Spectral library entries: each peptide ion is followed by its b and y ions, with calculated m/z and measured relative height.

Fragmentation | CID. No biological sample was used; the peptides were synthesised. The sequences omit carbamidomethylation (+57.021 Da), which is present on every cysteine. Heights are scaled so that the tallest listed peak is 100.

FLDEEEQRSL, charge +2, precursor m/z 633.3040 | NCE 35
mz 1005.448 | RelativeIntensity 100 | label y8
mz 503.294 | RelativeIntensity 52 | label y4
mz 567.757 | RelativeIntensity 51 | label b9^2+
mz 761.379 | RelativeIntensity 35 | label y6
mz 375.235 | RelativeIntensity 30 | label y3
mz 890.421 | RelativeIntensity 25 | label y7
mz 1047.474 | RelativeIntensity 24 | label b8
mz 261.160 | RelativeIntensity 23 | label b2
mz 524.241 | RelativeIntensity 23 | label b8^2+
mz 376.187 | RelativeIntensity 21 | label b3
mz 891.373 | RelativeIntensity 18 | label b7
mz 505.229 | RelativeIntensity 11 | label b4
mz 763.314 | RelativeIntensity 11 | label b6
mz 559.770 | RelativeIntensity 9 | label y9^2+
mz 219.134 | RelativeIntensity 8 | label y2
mz 1118.532 | RelativeIntensity 4 | label y9
mz 1134.506 | RelativeIntensity 3 | label b9

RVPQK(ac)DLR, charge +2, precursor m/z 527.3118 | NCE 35
mz 766.421 | RelativeIntensity 100 | label b6
mz 288.203 | RelativeIntensity 82 | label y2
mz 175.119 | RelativeIntensity 4 | label y1
mz 798.447 | RelativeIntensity 3 | label y6
mz 256.177 | RelativeIntensity 2 | label b2
mz 399.727 | RelativeIntensity 2 | label y6^2+
mz 879.505 | RelativeIntensity 2 | label b7
mz 897.515 | RelativeIntensity 2 | label y7
mz 481.288 | RelativeIntensity 1 | label b4

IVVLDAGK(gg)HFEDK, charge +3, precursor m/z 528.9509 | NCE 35
mz 686.846 | RelativeIntensity 100 | label y11^2+
mz 637.312 | RelativeIntensity 21 | label y10^2+
mz 736.381 | RelativeIntensity 17 | label y12^2+
mz 213.160 | RelativeIntensity 13 | label b2
mz 580.770 | RelativeIntensity 9 | label y9^2+
mz 455.771 | RelativeIntensity 6 | label b8^2+
mz 662.356 | RelativeIntensity 5 | label b11^2+
mz 312.228 | RelativeIntensity 3 | label b3
mz 523.257 | RelativeIntensity 3 | label y8^2+
mz 262.140 | RelativeIntensity 2 | label y2
mz 487.738 | RelativeIntensity 2 | label y7^2+
mz 910.536 | RelativeIntensity 2 | label b8
mz 391.182 | RelativeIntensity 1 | label y3
mz 459.227 | RelativeIntensity 1 | label y6^2+
mz 611.376 | RelativeIntensity 1 | label b6
mz 675.310 | RelativeIntensity 1 | label y5
mz 719.870 | RelativeIntensity 1 | label b12^2+

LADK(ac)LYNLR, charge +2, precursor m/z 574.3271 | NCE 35
mz 565.309 | RelativeIntensity 100 | label y4
mz 482.267 | RelativeIntensity 30 | label y7^2+
mz 678.393 | RelativeIntensity 29 | label y5
mz 402.246 | RelativeIntensity 24 | label y3
mz 963.526 | RelativeIntensity 20 | label y7
mz 470.261 | RelativeIntensity 14 | label b4
mz 583.345 | RelativeIntensity 13 | label b5
mz 517.785 | RelativeIntensity 12 | label y8^2+
mz 746.408 | RelativeIntensity 12 | label b6
mz 848.499 | RelativeIntensity 12 | label y6
mz 288.203 | RelativeIntensity 8 | label y2
mz 300.155 | RelativeIntensity 7 | label b3
mz 973.535 | RelativeIntensity 6 | label b8
mz 860.451 | RelativeIntensity 5 | label b7
mz 175.119 | RelativeIntensity 3 | label y1
mz 185.128 | RelativeIntensity 3 | label b2
mz 1034.563 | RelativeIntensity 3 | label y8
mz 424.753 | RelativeIntensity 2 | label y6^2+
mz 430.729 | RelativeIntensity 1 | label b7^2+
mz 487.271 | RelativeIntensity 1 | label b8^2+

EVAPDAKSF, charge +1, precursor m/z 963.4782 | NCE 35
mz 664.330 | RelativeIntensity 100 | label y6
mz 735.367 | RelativeIntensity 53 | label y7
mz 798.399 | RelativeIntensity 51 | label b8
mz 452.250 | RelativeIntensity 29 | label y4
mz 583.272 | RelativeIntensity 24 | label b6
mz 711.367 | RelativeIntensity 16 | label b7
mz 381.213 | RelativeIntensity 11 | label y3
mz 834.436 | RelativeIntensity 7 | label y8
mz 567.277 | RelativeIntensity 3 | label y5
mz 512.235 | RelativeIntensity 2 | label b5

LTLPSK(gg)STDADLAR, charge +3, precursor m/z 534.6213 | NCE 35
mz 637.820 | RelativeIntensity 100 | label y11^2+
mz 694.362 | RelativeIntensity 53 | label y12^2+
mz 660.331 | RelativeIntensity 13 | label y6
mz 215.139 | RelativeIntensity 10 | label b2
mz 474.267 | RelativeIntensity 9 | label y4
mz 545.304 | RelativeIntensity 8 | label y5
mz 744.886 | RelativeIntensity 7 | label y13^2+
mz 359.240 | RelativeIntensity 4 | label y3
mz 471.766 | RelativeIntensity 3 | label b8^2+
mz 529.280 | RelativeIntensity 3 | label b9^2+
mz 622.312 | RelativeIntensity 3 | label b11^2+
mz 246.156 | RelativeIntensity 2 | label y2
mz 328.223 | RelativeIntensity 2 | label b3
mz 381.193 | RelativeIntensity 2 | label y7^2+
mz 512.308 | RelativeIntensity 2 | label b5
mz 564.798 | RelativeIntensity 2 | label b10^2+
mz 589.294 | RelativeIntensity 2 | label y10^2+
mz 678.854 | RelativeIntensity 2 | label b12^2+
mz 761.379 | RelativeIntensity 2 | label y7
mz 848.411 | RelativeIntensity 2 | label y8
mz 330.669 | RelativeIntensity 1 | label y6^2+
mz 425.276 | RelativeIntensity 1 | label b4
mz 754.446 | RelativeIntensity 1 | label b6
mz 841.478 | RelativeIntensity 1 | label b7

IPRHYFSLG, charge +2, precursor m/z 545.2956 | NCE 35
mz 507.780 | RelativeIntensity 100 | label b8^2+
mz 451.238 | RelativeIntensity 69 | label b7^2+
mz 488.754 | RelativeIntensity 30 | label y8^2+
mz 814.436 | RelativeIntensity 21 | label b6
mz 667.367 | RelativeIntensity 16 | label b5
mz 407.722 | RelativeIntensity 13 | label b6^2+
mz 901.468 | RelativeIntensity 12 | label b7
mz 504.304 | RelativeIntensity 9 | label b4
mz 423.224 | RelativeIntensity 5 | label y4
mz 723.346 | RelativeIntensity 5 | label y6
mz 976.500 | RelativeIntensity 4 | label y8
mz 189.123 | RelativeIntensity 3 | label y2
mz 276.155 | RelativeIntensity 3 | label y3
mz 334.187 | RelativeIntensity 3 | label b5^2+
mz 440.227 | RelativeIntensity 3 | label y7^2+
mz 879.447 | RelativeIntensity 3 | label y7
mz 367.245 | RelativeIntensity 2 | label b3
mz 586.287 | RelativeIntensity 2 | label y5
mz 211.144 | RelativeIntensity 1 | label b2

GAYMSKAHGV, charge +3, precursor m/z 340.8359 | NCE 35
mz 446.721 | RelativeIntensity 100 | label y8^2+
mz 129.066 | RelativeIntensity 6 | label b2
mz 365.189 | RelativeIntensity 5 | label y7^2+
mz 482.239 | RelativeIntensity 1 | label y9^2+